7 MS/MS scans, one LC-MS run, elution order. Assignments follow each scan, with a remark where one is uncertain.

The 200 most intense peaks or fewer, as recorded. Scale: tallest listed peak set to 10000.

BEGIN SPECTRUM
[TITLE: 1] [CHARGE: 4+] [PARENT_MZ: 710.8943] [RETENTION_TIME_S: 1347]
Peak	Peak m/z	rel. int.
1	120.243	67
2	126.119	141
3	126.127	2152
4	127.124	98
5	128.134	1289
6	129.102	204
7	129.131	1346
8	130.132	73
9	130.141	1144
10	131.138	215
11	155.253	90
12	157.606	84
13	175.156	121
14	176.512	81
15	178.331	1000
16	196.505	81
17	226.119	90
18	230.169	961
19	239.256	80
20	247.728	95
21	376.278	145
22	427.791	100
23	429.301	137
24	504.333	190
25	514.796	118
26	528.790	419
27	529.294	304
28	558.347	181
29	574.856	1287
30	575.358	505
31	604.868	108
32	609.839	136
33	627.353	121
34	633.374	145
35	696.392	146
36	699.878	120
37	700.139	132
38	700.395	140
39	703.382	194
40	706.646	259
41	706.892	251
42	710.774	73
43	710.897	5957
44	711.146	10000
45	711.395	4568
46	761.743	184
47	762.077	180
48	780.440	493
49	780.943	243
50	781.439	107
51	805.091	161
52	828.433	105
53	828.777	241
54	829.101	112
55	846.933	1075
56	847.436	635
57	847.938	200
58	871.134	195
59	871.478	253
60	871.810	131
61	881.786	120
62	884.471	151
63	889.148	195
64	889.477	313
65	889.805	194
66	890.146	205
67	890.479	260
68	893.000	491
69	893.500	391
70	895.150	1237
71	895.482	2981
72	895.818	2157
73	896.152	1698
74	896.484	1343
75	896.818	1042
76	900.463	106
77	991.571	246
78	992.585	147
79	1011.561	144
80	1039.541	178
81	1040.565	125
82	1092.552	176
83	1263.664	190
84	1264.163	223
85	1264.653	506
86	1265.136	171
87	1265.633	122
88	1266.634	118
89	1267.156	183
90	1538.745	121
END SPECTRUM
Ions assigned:
376.278 → y1 +K(tmt)
504.333 → y2 +Q
633.374 → y3 +E
574.856 → y6²⁺ +GK(tmt)T
696.392 → y9²⁺ +AGD
780.440 → y11²⁺ +PA
893.000 → y14²⁺ +PGA
761.743 → y21³⁺
828.433 → y23³⁺ +AE
429.301 → b2 +(tmt)-KA
558.347 → b3 +E
900.463 → b9
528.790 → b10²⁺ +R
846.933 → b18²⁺
1039.541 → b10-NH3
1263.664 → b13-H2O
1264.653 → b13-NH3
706.646 → parent-NH3⁴⁺
710.897 → parent⁴⁺
226.119 → internal PGA
230.169 → intact tag
126.119 → tag reporter
126.127 → tag reporter
127.124 → tag reporter
128.134 → tag reporter
129.131 → tag reporter
130.132 → tag reporter
130.141 → tag reporter
131.138 → tag reporter
529.294 → b10²⁺ 13C
575.358 → y6²⁺ 13C
706.892 → parent-NH3⁴⁺ 13C
711.146 → parent⁴⁺ 13C
711.395 → parent⁴⁺ 13C2
762.077 → y21³⁺ 13C
780.943 → y11²⁺ 13C
781.439 → y11²⁺ 13C2
847.436 → b18²⁺ 13C
847.938 → b18²⁺ 13C2
893.500 → y14²⁺ 13C
Shortlist:
- (tmt)-KAEGGGGGGRPGAPAAGDGK(tmt)TEQK(tmt), probability 55%
- K(tmt)AEGGGGGGRPGAPAAGDGK(tmt)TEQK(tmt), probability 35%
The doubt is over which residue is modified.
Source protein: Heterogeneous nuclear ribonucleoprotein U (HNRNPU, Q00839)
Precursor neutral mass: 2839.548 Da

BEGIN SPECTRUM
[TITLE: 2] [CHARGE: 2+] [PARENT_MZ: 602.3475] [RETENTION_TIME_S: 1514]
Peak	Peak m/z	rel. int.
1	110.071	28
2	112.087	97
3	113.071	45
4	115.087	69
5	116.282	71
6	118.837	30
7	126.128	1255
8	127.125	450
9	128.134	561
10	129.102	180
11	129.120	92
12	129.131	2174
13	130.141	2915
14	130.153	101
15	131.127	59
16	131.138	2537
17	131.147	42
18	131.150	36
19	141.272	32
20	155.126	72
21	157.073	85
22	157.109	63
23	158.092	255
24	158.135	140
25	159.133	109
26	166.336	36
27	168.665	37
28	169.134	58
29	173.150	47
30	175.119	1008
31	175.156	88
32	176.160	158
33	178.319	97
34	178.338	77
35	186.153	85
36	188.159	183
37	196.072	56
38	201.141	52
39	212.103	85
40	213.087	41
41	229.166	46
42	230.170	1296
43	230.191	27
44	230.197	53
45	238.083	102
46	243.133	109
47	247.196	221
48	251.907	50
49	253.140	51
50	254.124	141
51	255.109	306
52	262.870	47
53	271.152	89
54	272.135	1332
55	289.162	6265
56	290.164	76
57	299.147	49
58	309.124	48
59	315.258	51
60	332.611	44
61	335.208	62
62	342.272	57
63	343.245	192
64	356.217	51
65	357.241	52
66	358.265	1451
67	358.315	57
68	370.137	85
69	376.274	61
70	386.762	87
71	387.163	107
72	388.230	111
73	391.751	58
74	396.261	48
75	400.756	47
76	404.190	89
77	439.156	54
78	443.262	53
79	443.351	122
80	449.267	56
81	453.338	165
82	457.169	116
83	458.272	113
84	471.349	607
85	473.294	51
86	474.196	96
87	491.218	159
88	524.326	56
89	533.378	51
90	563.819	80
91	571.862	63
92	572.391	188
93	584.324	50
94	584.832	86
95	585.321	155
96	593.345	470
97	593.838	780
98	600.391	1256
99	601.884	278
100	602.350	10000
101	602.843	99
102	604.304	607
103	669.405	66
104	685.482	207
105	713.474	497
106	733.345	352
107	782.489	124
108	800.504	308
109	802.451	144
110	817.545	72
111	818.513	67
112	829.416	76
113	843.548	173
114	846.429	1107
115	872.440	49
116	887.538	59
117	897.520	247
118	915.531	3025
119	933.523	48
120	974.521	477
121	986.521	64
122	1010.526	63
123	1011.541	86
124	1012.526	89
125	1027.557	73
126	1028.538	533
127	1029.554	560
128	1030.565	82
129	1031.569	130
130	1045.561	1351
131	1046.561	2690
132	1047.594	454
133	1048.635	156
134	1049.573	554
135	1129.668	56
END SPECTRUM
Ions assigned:
175.119 → y1 +R
289.162 → y2 +N
404.190 → y3 +D
491.218 → y4 +S
604.304 → y5 +L
733.345 → y6 +E
846.429 → y7 +L
358.265 → b1 +(tmt)-K
471.349 → b2 +L
600.391 → b3 +E
713.474 → b4 +L
357.241 → b4²⁺
800.504 → b5 +S
400.756 → b5²⁺
915.531 → b6 +D
458.272 → b6²⁺
157.109 → y1-H2O
158.092 → y1-NH3
271.152 → y2-H2O
272.135 → y2-NH3
387.163 → y3-NH3
474.196 → y4-NH3
453.338 → b2-H2O
782.489 → b5-H2O
391.751 → b5-H2O²⁺
897.520 → b6-H2O
449.267 → b6-H2O²⁺
443.351 → a2
572.391 → a3
685.482 → a4
887.538 → a6
593.345 → parent-H2O²⁺
593.838 → parent-NH3²⁺
602.350 → parent²⁺
243.133 → internal LE
356.217 → internal LEL
112.087 → Imm-R-NH3
230.170 → intact tag
126.128 → tag reporter
127.125 → tag reporter
128.134 → tag reporter
129.131 → tag reporter
130.141 → tag reporter
131.138 → tag reporter
131.147 → tag reporter
131.150 → tag reporter
290.164 → y2 13C
Shortlist:
- (tmt)-KLELSDNR, probability 90%
- K(tmt)LELSDNR, probability 5%
The doubt is over which residue is modified.
Source protein: Acidic leucine-rich nuclear phosphoprotein 32 family member A (ANP32A, P39687)
Precursor neutral mass: 1202.680 Da

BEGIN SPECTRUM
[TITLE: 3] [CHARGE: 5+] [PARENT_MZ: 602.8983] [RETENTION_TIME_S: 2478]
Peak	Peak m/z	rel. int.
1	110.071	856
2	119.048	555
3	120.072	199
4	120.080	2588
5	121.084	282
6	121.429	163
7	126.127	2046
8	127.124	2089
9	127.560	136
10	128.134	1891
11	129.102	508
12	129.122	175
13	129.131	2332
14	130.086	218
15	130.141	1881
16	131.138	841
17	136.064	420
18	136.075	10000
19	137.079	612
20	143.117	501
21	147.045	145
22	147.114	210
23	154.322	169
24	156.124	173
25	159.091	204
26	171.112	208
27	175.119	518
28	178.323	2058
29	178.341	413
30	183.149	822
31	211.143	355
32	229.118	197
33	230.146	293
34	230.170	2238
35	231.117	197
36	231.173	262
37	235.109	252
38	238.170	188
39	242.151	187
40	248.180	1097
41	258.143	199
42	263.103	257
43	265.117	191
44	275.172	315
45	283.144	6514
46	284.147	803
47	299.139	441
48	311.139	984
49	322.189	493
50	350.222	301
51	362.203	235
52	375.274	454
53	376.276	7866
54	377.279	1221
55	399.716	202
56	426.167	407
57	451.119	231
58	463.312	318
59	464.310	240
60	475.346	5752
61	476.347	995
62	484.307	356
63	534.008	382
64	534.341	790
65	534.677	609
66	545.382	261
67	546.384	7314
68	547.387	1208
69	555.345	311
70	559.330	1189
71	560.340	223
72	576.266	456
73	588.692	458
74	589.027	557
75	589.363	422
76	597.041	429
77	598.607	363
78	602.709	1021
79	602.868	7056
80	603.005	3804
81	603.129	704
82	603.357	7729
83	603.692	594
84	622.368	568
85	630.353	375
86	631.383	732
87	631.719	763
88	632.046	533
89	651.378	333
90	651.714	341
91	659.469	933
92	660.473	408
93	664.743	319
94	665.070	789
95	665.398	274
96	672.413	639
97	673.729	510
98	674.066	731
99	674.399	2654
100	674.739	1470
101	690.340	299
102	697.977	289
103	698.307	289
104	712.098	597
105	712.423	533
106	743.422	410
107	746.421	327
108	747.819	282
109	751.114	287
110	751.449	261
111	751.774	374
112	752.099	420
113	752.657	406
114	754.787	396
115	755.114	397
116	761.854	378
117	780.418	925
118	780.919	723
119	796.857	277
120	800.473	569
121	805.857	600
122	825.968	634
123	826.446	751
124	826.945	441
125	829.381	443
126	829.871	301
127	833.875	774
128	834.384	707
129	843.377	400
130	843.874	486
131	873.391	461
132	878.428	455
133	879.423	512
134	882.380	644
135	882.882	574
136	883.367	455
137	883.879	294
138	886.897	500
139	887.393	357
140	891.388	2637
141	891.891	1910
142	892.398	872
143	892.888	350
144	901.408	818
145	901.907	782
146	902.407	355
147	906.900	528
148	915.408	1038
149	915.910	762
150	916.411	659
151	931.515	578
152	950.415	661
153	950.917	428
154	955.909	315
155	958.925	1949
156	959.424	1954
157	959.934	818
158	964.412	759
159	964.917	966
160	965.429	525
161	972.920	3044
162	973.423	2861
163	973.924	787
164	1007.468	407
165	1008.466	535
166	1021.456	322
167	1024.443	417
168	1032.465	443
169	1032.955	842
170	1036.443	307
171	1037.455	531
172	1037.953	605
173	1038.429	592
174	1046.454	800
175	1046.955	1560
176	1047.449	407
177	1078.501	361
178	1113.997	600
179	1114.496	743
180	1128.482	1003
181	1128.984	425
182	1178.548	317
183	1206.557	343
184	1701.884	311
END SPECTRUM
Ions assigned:
376.276 → y1 +K(tmt)
475.346 → y2 +V
546.384 → y3 +A
659.469 → y4 +L
311.139 → b2 +YF
426.167 → b3 +D
1046.454 → b19²⁺
697.977 → b19³⁺
1037.455 → b19-H2O²⁺
283.144 → a2
143.117 → internal AV-CO
171.112 → internal AV
183.149 → internal PL-CO
211.143 → internal PL
229.118 → internal VE
235.109 → internal FD-CO
263.103 → internal FD
110.071 → Imm-H
120.080 → Imm-F
136.075 → Imm-Y
230.170 → intact tag
126.127 → tag reporter
127.124 → tag reporter
128.134 → tag reporter
129.131 → tag reporter
130.141 → tag reporter
131.138 → tag reporter
121.084 → Imm-F 13C
137.079 → Imm-Y 13C
231.173 → intact tag 13C
284.147 → a2 13C
377.279 → y1 13C
476.347 → y2 13C
547.387 → y3 13C
660.473 → y4 13C
698.307 → b19³⁺ 13C
1037.953 → b19-H2O²⁺ 13C
1046.955 → b19²⁺ 13C
1047.449 → b19²⁺ 13C2
Shortlist:
- YFDGSGGNNHAVEHYRETGYPLAVK(tmt), probability 90%
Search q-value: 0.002
Source protein: Ubiquitin carboxyl-terminal hydrolase 5 (USP5, P45974)
Precursor neutral mass: 3009.455 Da

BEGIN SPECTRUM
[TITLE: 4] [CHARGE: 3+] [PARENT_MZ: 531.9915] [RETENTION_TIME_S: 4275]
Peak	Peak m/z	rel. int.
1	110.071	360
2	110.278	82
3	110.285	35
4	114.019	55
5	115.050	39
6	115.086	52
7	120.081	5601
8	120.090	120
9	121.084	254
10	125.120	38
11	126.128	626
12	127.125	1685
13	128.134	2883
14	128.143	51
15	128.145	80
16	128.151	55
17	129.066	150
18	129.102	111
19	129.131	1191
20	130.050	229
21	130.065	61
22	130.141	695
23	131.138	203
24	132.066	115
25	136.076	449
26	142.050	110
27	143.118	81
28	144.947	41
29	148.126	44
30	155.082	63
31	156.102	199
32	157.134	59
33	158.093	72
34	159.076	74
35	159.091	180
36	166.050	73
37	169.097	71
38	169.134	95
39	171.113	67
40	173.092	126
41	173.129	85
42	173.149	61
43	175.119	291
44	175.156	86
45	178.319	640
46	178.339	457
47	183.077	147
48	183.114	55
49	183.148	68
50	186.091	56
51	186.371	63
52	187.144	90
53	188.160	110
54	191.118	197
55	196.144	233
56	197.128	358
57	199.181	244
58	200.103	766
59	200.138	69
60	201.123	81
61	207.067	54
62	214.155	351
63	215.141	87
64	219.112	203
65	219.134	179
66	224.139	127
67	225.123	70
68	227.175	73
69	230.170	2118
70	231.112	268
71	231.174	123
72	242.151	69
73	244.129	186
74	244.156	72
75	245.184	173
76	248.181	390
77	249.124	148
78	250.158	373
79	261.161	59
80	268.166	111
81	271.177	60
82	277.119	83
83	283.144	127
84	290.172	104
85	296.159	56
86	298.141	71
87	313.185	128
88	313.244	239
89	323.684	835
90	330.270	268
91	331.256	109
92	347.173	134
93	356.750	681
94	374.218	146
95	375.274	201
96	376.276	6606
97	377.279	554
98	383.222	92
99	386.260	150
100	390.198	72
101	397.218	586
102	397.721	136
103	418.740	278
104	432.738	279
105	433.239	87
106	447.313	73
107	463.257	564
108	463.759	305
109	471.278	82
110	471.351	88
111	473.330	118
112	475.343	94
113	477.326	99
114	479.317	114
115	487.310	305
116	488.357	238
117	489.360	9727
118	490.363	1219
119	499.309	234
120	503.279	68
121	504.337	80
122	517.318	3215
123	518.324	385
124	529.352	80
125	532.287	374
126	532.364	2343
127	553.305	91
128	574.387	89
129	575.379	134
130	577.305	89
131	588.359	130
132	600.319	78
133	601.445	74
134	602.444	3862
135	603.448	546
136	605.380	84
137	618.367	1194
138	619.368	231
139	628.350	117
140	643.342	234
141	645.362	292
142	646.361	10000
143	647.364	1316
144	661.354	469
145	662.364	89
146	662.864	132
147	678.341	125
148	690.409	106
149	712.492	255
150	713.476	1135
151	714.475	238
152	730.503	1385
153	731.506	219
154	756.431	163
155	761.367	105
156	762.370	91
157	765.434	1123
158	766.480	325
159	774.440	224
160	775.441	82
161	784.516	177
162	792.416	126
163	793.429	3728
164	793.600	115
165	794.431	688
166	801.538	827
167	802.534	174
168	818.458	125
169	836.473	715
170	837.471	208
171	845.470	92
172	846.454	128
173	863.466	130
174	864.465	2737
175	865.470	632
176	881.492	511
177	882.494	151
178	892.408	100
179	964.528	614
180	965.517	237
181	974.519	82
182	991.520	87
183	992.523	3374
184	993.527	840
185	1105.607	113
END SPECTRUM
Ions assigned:
376.276 → y1 +K(tmt)
489.360 → y2 +I
245.184 → y2²⁺
602.444 → y3 +I
730.503 → y4 +Q
801.538 → y5 +A
517.318 → b2 +(tmt)-SK(lac)
646.361 → b3 +E
323.684 → b3²⁺
793.429 → b4 +F
397.218 → b4²⁺
864.465 → b5 +A
432.738 → b5²⁺
992.523 → b6 +Q
1105.607 → b7 +I
553.305 → b7²⁺
471.351 → y2-H2O
712.492 → y4-H2O
713.476 → y4-NH3
784.516 → y5-NH3
499.309 → b2-H2O
250.158 → b2-H2O²⁺
628.350 → b3-H2O
846.454 → b5-H2O
974.519 → b6-H2O
618.367 → a3
765.434 → a4
836.473 → a5
964.528 → a6
191.118 → internal FA-CO
199.181 → internal II-CO
200.103 → internal AQ
214.155 → internal QI-CO
219.112 → internal FA
227.175 → internal II
242.151 → internal QI
249.124 → internal EF-CO
277.119 → internal EF
313.185 → internal AQI
347.173 → internal FAQ
120.081 → Imm-F
230.170 → intact tag
126.128 → tag reporter
127.125 → tag reporter
128.134 → tag reporter
129.131 → tag reporter
130.141 → tag reporter
131.138 → tag reporter
121.084 → Imm-F 13C
231.174 → intact tag 13C
377.279 → y1 13C
397.721 → b4²⁺ 13C
433.239 → b5²⁺ 13C
490.363 → y2 13C
518.324 → b2 13C
603.448 → y3 13C
619.368 → a3 13C
647.364 → b3 13C
714.475 → y4-NH3 13C
731.506 → y4 13C
794.431 → b4 13C
837.471 → a5 13C
865.470 → b5 13C
993.527 → b6 13C
Shortlist:
- (tmt)-SK(lac)EFAQIIK(tmt), probability 75%
- something unlisted, probability 25%
Precursor neutral mass: 1592.953 Da

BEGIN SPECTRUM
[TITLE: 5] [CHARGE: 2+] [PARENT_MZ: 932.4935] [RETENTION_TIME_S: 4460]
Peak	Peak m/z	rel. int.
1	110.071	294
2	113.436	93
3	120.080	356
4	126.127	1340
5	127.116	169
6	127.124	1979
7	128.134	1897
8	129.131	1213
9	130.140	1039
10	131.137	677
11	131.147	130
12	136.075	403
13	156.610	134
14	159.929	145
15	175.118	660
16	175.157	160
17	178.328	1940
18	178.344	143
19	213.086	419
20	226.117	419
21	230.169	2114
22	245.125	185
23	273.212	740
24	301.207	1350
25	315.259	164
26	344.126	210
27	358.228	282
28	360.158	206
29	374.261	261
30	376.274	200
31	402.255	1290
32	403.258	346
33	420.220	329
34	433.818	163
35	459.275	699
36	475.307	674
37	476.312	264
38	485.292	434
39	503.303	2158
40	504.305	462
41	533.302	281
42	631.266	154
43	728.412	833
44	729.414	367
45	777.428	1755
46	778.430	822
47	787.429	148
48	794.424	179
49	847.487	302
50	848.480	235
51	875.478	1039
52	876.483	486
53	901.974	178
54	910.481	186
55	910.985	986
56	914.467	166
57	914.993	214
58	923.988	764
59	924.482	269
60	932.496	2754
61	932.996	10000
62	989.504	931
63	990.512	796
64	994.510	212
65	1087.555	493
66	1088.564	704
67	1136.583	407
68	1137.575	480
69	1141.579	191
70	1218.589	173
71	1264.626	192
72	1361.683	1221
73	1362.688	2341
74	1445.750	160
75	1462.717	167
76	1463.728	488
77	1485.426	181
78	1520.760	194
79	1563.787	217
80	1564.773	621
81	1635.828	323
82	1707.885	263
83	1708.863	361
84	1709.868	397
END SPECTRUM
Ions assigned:
175.118 → y1 +R
420.220 → y4 +SAS
533.302 → y5 +L
777.428 → y7 +MI
989.504 → y9 +PD
1136.583 → y10 +F
1264.626 → y11 +Q
1361.683 → y12 +P
1462.717 → y13 +T
1563.787 → y14 +T
301.207 → b1 +(tmt)-A
402.255 → b2 +T
503.303 → b3 +T
728.412 → b5 +PQ
875.478 → b6 +F
1087.555 → b8 +PD
1218.589 → b9 +M
245.125 → y2-NH3
485.292 → b3-H2O
273.212 → a1
374.261 → a2
475.307 → a3
847.487 → a6
923.988 → parent-NH3²⁺
932.496 → parent²⁺
213.086 → internal PD
226.117 → internal PQ
344.126 → internal PDM
360.158 → internal DMI
120.080 → Imm-F
230.169 → intact tag
126.127 → tag reporter
127.124 → tag reporter
128.134 → tag reporter
129.131 → tag reporter
130.140 → tag reporter
131.137 → tag reporter
131.147 → tag reporter
403.258 → b2 13C
476.312 → a3 13C
504.305 → b3 13C
729.414 → b5 13C
778.430 → y7 13C
876.483 → b6 13C
924.482 → parent-NH3²⁺ 13C
990.512 → y9 13C
Shortlist:
- (tmt)-ATTPQFPDMILSASR, probability 99%
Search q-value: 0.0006
Source protein: Small ribosomal subunit protein RACK1 (RACK1, P63244)
Precursor neutral mass: 1862.972 Da

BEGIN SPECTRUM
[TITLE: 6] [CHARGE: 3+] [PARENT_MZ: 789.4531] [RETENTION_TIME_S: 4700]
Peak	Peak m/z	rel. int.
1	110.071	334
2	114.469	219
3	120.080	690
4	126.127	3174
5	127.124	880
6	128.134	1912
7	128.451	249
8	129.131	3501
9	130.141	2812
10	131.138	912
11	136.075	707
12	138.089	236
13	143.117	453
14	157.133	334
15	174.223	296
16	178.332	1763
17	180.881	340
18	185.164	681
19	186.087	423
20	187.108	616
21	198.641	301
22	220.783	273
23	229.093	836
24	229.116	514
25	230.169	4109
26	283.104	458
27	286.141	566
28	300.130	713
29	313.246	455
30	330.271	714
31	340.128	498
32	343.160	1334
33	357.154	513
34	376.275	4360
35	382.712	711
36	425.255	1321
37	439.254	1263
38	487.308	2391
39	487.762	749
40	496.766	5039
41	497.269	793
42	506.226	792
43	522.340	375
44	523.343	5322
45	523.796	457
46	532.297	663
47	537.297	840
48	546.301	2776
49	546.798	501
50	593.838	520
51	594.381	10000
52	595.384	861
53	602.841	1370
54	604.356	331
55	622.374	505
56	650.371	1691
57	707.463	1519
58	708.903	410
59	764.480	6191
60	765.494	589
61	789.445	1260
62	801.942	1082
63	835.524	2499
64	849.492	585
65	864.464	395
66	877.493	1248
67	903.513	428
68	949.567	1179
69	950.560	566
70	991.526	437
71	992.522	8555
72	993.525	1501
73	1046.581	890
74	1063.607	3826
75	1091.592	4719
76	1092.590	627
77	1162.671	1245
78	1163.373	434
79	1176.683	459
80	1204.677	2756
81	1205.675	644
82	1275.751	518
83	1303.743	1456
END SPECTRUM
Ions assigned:
376.275 → y1 +K(tmt)
523.343 → y2 +F
594.381 → y3 +A
707.463 → y4 +I
764.480 → y5 +G
835.524 → y6 +A
949.567 → y7 +N
1063.607 → y8 +N
1162.671 → y9 +V
1275.751 → y10 +L
487.308 → b2 +K(tmt)E
650.371 → b3 +Y
382.712 → b5²⁺ +GG
877.493 → b6 +L
439.254 → b6²⁺
992.522 → b7 +D
496.766 → b7²⁺
1091.592 → b8 +V
546.301 → b8²⁺
1204.677 → b9 +L
602.841 → b9²⁺
1303.743 → b10 +V
801.942 → b13²⁺ +NNA
1046.581 → y8-NH3
523.796 → y8-NH3²⁺
487.762 → b7-H2O²⁺
537.297 → b8-H2O²⁺
593.838 → b9-H2O²⁺
330.271 → a1
622.374 → a3
1176.683 → a9
186.087 → internal NA
229.093 → internal NN
229.116 → internal LD
286.141 → internal GLD
300.130 → internal NNA
343.160 → internal GGLD
357.154 → internal NNAG
120.080 → Imm-F
136.075 → Imm-Y
230.169 → intact tag
126.127 → tag reporter
127.124 → tag reporter
128.134 → tag reporter
129.131 → tag reporter
130.141 → tag reporter
131.138 → tag reporter
497.269 → b7²⁺ 13C
546.798 → b8²⁺ 13C
595.384 → y3 13C
993.525 → b7 13C
1092.590 → b8 13C
1205.675 → b9 13C
Shortlist:
- K(tmt)EYGGLDVLVNNAGIAFK(tmt), probability 90%
- (tmt)-KEYGGLDVLVNNAGIAFK(tmt), probability 5%
The doubt is over which residue is modified.
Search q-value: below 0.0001
Source protein: Carbonyl reductase [NADPH] 1 (CBR1, P16152)
Precursor neutral mass: 2365.337 Da

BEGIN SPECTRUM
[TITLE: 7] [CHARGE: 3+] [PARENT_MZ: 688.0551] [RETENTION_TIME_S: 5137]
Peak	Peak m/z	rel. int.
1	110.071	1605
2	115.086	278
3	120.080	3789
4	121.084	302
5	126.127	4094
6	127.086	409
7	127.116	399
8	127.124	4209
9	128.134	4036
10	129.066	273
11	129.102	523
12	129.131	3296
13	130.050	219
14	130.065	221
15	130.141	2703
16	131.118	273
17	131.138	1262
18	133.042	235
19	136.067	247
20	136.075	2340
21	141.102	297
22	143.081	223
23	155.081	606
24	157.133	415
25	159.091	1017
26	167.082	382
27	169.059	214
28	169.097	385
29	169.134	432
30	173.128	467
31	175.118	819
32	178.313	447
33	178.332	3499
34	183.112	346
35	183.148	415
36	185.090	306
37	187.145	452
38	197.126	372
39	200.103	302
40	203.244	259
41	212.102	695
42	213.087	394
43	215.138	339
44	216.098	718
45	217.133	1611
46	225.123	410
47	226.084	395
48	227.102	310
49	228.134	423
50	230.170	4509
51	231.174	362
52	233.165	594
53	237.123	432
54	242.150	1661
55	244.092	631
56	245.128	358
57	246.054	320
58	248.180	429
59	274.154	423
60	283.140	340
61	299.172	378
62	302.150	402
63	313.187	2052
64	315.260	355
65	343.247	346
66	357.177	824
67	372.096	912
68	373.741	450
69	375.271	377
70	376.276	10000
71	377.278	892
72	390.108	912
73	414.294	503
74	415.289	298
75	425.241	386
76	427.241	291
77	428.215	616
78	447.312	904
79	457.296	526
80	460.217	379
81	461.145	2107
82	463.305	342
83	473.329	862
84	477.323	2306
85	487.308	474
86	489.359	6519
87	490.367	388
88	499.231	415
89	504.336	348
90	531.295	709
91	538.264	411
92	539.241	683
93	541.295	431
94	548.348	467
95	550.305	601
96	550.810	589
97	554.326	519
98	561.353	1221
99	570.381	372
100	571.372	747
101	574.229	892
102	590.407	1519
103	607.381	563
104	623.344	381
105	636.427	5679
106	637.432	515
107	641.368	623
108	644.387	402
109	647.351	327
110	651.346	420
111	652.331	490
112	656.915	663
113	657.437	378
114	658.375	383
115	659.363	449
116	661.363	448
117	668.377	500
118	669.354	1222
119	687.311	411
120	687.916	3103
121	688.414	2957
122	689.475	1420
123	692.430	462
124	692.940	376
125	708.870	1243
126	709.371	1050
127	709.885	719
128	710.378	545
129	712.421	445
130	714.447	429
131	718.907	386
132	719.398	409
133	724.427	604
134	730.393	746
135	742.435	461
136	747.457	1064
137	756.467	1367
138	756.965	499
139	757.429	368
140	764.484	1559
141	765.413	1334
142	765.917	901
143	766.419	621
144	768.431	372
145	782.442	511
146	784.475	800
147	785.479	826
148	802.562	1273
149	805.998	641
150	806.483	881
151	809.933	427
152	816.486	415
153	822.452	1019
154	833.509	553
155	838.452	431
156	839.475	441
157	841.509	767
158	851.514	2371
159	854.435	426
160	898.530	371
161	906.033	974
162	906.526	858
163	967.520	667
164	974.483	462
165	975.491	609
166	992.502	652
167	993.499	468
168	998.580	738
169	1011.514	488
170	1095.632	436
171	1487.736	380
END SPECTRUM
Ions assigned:
376.276 → y1 +K(tmt)
489.359 → y2 +I
636.427 → y3 +F
764.484 → y4 +Q
851.514 → y5 +S
998.580 → y6 +F
1095.632 → y7 +P
242.150 → b2 +IQ
313.187 → b3 +A
669.354 → b6 +INE
782.442 → b7 +I
967.520 → b10 +GAG
747.457 → y4-NH3
833.509 → y5-H2O
809.933 → y13-H2O²⁺
225.123 → b2-NH3
651.346 → b6-H2O
652.331 → b6-NH3
765.413 → b7-NH3
127.086 → internal GP-CO
129.066 → internal GA
155.081 → internal GP
200.103 → internal QA
216.098 → internal SQ
217.133 → internal PF-CO
226.084 → internal NE-H2O
228.134 → internal IN
244.092 → internal NE
245.128 → internal PF
283.140 → internal GAGP
299.172 → internal AIN
302.150 → internal GPF
357.177 → internal INE
428.215 → internal AINE
460.217 → internal PFSQ
120.080 → Imm-F
230.170 → intact tag
126.127 → tag reporter
127.124 → tag reporter
128.134 → tag reporter
129.131 → tag reporter
130.141 → tag reporter
131.138 → tag reporter
121.084 → Imm-F 13C
231.174 → intact tag 13C
377.278 → y1 13C
490.367 → y2 13C
637.432 → y3 13C
766.419 → b7-NH3 13C
Shortlist:
- IQAINEIGAGPFSQFIK(tmt), probability 99%
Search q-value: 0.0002
Source protein: Fibronectin type III domain-containing protein 3B (FNDC3B, Q53EP0)
Precursor neutral mass: 2061.143 Da

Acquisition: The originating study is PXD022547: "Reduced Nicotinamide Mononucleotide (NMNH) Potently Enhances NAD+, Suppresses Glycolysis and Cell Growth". Sample organism: Homo sapiens. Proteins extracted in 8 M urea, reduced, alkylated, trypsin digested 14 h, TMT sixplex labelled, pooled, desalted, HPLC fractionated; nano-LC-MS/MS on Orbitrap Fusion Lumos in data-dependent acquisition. Sample details: material: cultured cells. Protease used: trypsin. Instrument: Orbitrap Fusion Lumos; fragmentation: HCD.